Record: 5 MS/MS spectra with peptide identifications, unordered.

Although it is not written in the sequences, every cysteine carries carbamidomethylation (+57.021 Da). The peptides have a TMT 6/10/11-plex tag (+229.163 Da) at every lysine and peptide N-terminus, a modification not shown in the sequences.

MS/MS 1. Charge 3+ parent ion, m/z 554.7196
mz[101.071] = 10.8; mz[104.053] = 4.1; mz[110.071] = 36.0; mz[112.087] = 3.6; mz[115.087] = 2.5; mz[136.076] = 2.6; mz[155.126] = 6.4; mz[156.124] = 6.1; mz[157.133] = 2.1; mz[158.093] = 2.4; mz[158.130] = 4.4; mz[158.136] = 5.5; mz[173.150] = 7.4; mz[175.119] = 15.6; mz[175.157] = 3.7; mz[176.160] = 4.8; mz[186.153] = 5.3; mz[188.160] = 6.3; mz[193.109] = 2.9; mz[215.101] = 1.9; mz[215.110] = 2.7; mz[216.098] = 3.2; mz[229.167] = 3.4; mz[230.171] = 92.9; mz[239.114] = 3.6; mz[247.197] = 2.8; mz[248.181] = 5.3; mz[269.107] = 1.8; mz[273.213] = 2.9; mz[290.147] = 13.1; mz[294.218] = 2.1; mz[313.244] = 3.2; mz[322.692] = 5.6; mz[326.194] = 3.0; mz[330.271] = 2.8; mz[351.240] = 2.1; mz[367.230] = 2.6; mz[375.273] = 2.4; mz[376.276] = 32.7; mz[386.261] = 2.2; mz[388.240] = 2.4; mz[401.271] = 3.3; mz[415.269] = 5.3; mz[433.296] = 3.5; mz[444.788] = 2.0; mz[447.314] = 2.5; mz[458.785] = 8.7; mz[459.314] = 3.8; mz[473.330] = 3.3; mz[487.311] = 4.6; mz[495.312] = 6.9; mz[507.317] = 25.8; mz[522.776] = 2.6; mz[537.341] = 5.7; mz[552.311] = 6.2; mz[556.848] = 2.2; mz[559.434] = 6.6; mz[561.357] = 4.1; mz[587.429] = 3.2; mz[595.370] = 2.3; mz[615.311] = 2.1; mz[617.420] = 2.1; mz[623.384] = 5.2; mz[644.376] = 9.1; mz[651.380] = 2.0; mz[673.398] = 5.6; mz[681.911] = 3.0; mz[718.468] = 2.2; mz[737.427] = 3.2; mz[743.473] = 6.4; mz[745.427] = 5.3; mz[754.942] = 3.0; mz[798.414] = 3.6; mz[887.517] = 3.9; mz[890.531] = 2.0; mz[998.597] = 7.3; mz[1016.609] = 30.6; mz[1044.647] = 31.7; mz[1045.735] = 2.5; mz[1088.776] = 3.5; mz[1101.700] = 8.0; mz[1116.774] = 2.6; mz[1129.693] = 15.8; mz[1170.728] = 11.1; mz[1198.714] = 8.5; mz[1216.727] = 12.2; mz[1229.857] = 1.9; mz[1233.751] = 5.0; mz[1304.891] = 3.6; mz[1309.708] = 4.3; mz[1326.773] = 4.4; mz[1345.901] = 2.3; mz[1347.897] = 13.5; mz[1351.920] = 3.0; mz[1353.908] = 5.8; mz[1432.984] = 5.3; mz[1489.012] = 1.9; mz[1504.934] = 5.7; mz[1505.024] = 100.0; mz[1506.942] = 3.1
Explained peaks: 230.171 (cleaved tag); 376.276 (y_1); 559.434 (a_1); 1088.776 (a_4); 433.296 (y_2); 587.429 (b_1); 1116.774 (b_4); 1045.735 (b_3); 718.468 (y_5); 294.218 (b_1²⁺); 617.420 (y_4); 1229.857 (b_5)
Sequence: KKTALGK
How sure: strong, 90%
Precursor mass error: -0.3 ppm; Protein match: Ribosomal RNA processing protein 1 homolog B (RRP1B, Q14684); Species: Homo sapiens; Residues whose order the peaks leave open: none

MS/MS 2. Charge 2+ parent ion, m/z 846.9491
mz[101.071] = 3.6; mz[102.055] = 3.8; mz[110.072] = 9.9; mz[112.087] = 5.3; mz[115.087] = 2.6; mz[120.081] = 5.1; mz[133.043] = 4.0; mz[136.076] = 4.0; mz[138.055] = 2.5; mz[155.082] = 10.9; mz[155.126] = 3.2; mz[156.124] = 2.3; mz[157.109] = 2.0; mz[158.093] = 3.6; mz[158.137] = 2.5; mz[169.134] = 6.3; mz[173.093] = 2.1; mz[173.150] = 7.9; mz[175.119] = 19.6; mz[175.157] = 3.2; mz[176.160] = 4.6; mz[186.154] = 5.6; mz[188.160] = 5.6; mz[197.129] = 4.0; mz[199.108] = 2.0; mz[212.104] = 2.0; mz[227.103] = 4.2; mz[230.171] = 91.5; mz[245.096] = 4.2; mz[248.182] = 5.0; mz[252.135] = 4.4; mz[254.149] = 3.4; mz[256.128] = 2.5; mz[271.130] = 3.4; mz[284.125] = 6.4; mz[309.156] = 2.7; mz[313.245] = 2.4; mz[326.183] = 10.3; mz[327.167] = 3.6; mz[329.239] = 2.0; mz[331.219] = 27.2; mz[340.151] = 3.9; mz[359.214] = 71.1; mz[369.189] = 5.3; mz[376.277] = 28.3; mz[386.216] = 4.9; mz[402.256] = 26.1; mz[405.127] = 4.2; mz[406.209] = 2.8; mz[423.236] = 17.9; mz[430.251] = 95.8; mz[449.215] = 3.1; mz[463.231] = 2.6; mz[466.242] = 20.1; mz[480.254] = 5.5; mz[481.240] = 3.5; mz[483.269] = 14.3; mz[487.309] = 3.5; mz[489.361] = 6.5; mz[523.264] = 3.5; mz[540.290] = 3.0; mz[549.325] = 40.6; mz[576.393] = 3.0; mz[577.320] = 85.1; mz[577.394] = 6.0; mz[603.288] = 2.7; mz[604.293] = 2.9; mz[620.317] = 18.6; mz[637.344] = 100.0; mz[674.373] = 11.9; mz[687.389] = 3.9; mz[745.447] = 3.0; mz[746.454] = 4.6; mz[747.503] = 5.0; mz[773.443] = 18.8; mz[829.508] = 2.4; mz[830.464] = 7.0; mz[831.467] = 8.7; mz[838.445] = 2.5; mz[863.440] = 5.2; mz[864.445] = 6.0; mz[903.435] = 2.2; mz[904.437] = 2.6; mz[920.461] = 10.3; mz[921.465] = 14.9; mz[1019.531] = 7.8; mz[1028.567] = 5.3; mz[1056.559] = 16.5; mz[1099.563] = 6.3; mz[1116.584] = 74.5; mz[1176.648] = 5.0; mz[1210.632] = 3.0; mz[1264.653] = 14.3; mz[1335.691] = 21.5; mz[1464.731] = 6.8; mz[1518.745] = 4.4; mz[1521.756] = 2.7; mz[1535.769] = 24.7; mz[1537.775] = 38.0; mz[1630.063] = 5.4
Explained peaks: 637.344 (y_7); 430.251 (b_2); 230.171 (cleaved tag); 577.320 (b_3); 1116.584 (y_12); 359.214 (b_1); 549.325 (a_3); 331.219 (a_1); 402.256 (a_2); 466.242 (y_5-NH3); 175.119 (y_1); 773.443 (b_5); 620.317 (y_7-NH3); 1056.559 (b_8); 483.269 (y_5); 674.373 (b_4); 155.082 (int(GP)); 920.461 (y_10); 1019.531 (y_11); 830.464 (b_6); 284.125 (int(GPE)); 169.134 (int(PV-CO)); 1099.563 (y_12-NH3); 1028.567 (a_8); 112.087 (imm R-NH3); 369.189 (y_4-NH3); 863.440 (y_9); 120.081 (imm F); 386.216 (y_4); 252.135 (int(PGP)); 227.103 (int(PE)); 197.129 (int(PV)); 102.055 (imm E); 158.093 (y_1-NH3); 523.264 (y_6-NH3); 254.149 (int(PVG)); 1210.632 (b_10); 745.447 (a_5); 540.290 (y_6); 406.209 (int(PGPPG)); 309.156 (int(GPPG)); 463.231 (int(PGPPGG)); 838.445 (parent-NH3²⁺); 903.435 (y_10-NH3); 157.109 (y_1-H2O); 199.108 (int(PE-CO)); 212.104 (int(PGG))
Sequence: EAFPVGPEPGPPGGR
How sure: very strong, 99%
Precursor mass error: +0.1 ppm; Protein match: Splicing regulator ARVCF (ARVCF, O00192); Species: Homo sapiens; Residues whose order the peaks leave open: P7-E8, P12-G14

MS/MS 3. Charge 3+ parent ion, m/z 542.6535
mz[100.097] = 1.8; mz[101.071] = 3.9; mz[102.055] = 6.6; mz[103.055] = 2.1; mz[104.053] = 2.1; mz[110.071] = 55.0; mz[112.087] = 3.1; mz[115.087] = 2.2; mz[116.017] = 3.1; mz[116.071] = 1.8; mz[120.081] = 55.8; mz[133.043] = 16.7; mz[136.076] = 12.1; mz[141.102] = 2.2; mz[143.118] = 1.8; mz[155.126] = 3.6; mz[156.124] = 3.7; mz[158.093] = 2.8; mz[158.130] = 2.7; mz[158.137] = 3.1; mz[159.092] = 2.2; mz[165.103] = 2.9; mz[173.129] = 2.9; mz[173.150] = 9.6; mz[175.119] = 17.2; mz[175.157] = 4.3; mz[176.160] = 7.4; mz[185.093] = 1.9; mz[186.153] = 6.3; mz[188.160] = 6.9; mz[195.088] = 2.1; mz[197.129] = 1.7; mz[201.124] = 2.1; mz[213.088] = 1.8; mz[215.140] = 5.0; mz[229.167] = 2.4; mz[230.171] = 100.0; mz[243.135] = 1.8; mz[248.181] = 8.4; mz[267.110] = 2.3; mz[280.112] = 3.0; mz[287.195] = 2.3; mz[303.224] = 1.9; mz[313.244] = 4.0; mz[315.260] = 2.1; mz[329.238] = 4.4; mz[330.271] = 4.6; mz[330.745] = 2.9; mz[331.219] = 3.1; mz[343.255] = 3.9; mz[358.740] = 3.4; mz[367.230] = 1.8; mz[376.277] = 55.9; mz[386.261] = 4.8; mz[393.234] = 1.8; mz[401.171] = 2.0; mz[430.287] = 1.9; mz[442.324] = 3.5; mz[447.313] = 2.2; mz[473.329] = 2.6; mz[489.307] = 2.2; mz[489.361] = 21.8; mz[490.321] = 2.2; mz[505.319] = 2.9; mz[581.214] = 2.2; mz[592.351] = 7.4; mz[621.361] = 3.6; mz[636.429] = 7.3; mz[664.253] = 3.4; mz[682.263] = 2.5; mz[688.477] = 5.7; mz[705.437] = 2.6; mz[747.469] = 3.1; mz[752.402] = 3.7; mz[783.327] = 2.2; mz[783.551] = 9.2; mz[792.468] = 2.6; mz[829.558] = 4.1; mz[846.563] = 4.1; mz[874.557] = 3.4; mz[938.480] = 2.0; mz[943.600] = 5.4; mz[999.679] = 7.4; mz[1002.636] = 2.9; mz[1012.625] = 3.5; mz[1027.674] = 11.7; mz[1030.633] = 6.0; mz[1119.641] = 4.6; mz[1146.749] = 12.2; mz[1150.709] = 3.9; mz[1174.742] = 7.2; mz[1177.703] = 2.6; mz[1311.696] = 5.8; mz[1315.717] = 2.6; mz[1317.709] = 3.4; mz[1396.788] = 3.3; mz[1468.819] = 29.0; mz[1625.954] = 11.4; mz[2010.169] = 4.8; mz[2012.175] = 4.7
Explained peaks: 230.171 (cleaved tag); 376.277 (y_1); 1625.954 (parent); 688.477 (b_2); 1119.641 (b_5); 846.563 (a_3); 752.402 (y_4); 621.361 (y_3); 874.557 (b_3); 331.219 (b_1); 489.307 (y_2-H2O); 159.092 (imm W); 104.053 (imm M); 938.480 (y_5); 303.224 (a_1)
Sequence: TKWMNMK
How sure: strong, 90%
Precursor mass error: -0.9 ppm; Protein match: Palmitoyltransferase ZDHHC3 (ZDHHC3, Q9NYG2); Species: Homo sapiens; Residues whose order the peaks leave open: none

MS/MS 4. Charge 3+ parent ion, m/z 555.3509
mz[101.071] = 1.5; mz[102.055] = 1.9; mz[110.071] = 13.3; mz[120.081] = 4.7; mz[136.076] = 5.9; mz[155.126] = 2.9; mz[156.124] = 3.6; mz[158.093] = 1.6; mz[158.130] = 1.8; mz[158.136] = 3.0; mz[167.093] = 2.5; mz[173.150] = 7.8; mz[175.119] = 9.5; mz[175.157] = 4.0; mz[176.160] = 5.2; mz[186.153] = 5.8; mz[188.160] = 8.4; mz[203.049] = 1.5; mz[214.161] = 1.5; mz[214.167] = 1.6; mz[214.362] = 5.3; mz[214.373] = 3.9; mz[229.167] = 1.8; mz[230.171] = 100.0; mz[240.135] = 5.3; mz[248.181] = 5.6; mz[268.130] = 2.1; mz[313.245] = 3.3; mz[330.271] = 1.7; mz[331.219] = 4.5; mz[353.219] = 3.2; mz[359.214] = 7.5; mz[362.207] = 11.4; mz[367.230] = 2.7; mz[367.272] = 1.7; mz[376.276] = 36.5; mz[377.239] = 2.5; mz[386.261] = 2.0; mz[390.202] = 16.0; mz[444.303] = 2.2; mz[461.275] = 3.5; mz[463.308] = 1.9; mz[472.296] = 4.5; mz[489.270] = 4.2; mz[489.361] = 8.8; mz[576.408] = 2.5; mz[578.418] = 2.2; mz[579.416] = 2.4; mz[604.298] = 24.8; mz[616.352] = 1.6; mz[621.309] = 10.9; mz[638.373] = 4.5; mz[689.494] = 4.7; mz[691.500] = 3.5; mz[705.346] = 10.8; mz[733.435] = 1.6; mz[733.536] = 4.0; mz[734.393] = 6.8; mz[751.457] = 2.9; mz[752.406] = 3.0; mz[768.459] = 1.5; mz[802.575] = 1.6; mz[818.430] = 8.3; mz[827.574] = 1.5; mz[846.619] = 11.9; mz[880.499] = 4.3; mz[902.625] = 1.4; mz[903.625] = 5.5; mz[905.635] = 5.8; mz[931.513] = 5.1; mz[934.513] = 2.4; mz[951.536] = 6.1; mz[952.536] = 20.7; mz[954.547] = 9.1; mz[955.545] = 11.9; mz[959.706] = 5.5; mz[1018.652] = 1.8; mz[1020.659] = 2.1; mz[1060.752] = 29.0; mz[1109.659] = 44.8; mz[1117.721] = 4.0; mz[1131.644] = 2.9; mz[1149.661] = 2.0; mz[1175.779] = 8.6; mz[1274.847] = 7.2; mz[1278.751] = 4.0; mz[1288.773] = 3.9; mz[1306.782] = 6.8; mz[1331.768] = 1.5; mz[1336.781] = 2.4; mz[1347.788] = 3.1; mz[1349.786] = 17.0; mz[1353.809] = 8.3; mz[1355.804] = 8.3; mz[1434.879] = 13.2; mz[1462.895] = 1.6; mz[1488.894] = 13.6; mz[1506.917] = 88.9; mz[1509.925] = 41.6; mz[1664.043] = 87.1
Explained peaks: 230.171 (cleaved tag); 1664.043 (parent); 376.276 (y_1); 1060.752 (y_5); 604.298 (b_3); 390.202 (b_1); 846.619 (y_3); 362.207 (a_1); 705.346 (b_4); 1175.779 (y_6); 818.430 (b_5); 1274.847 (y_7); 959.706 (y_4); 931.513 (b_6); 489.270 (b_2); 733.536 (y_2); 1288.773 (b_7); 461.275 (a_2); 367.272 (y_2²⁺)
Sequence: CVDTILKK
How sure: very strong, 99%
Precursor mass error: -0.1 ppm; Protein match: G-protein coupled receptor-associated protein LMBRD2 (LMBRD2, Q68DH5); Species: Homo sapiens; Residues whose order the peaks leave open: none

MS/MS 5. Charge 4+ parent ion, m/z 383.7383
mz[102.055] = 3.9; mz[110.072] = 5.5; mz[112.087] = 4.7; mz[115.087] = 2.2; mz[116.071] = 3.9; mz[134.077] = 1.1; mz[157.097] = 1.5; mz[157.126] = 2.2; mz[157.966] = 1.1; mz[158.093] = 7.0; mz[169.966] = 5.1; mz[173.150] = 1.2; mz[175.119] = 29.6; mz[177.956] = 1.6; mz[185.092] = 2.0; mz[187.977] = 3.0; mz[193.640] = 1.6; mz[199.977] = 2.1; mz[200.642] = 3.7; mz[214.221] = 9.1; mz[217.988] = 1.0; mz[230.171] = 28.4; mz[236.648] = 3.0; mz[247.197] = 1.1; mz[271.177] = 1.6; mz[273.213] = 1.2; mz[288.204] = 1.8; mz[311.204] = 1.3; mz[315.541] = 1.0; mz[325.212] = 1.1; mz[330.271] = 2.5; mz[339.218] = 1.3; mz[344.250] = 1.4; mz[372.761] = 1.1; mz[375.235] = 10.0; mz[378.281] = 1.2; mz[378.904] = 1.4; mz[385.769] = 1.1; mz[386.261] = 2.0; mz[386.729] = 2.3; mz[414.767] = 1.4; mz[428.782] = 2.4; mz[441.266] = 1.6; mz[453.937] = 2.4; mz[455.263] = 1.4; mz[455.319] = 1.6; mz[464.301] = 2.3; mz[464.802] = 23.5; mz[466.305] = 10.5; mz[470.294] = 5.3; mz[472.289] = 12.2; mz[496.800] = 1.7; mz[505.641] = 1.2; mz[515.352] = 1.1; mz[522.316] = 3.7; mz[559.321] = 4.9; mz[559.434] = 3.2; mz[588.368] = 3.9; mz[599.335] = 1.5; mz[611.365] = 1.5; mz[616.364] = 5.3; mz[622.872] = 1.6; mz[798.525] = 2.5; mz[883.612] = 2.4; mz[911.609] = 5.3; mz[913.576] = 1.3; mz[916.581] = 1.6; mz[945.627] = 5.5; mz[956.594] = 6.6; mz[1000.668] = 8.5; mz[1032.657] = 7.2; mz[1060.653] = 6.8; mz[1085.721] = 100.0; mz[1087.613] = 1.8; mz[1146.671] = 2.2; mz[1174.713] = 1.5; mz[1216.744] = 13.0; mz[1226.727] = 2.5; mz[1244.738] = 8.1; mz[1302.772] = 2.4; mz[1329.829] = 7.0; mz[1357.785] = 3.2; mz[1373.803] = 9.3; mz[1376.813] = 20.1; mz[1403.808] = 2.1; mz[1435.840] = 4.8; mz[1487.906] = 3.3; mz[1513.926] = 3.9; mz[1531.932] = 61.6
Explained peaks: 1531.932 (parent); 175.119 (y_1); 230.171 (cleaved tag); 1216.744 (a_7); 472.289 (y_4); 375.235 (y_3); 1244.738 (b_7); 1032.657 (a_5); 158.093 (y_1-NH3); 1060.653 (b_5); 956.594 (b_4-NH3); 616.364 (b_3); 470.294 (b_2-NH3); 559.321 (y_5); 112.087 (imm R-NH3); 102.055 (imm E); 588.368 (a_3); 522.316 (b_5-NH3²⁺); 236.648 (y_4²⁺); 1226.727 (b_7-H2O); 1146.671 (y_8); 288.204 (y_2); 916.581 (y_6); 271.177 (y_2-NH3); 622.872 (b_7²⁺); 193.640 (b_1²⁺); 599.335 (b_3-NH3); 455.263 (y_4-NH3); 325.212 (b_4³⁺)
Sequence: RTEKSPSLR
How sure: very strong, 99%
Precursor mass error: -0.4 ppm; Protein match: Lysine-rich nucleolar protein 1 (KNOP1, Q1ED39); Species: Homo sapiens; Residues whose order the peaks leave open: T2-E3

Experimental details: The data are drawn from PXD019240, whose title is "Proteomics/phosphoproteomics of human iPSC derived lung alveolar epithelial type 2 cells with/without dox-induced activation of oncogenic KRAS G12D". The biological material was derived from Homo sapiens. Enzymatic digestion was performed using trypsin. MS instrument: Q Exactive HF-X. Note that fragments of known charge are reported as if singly charged.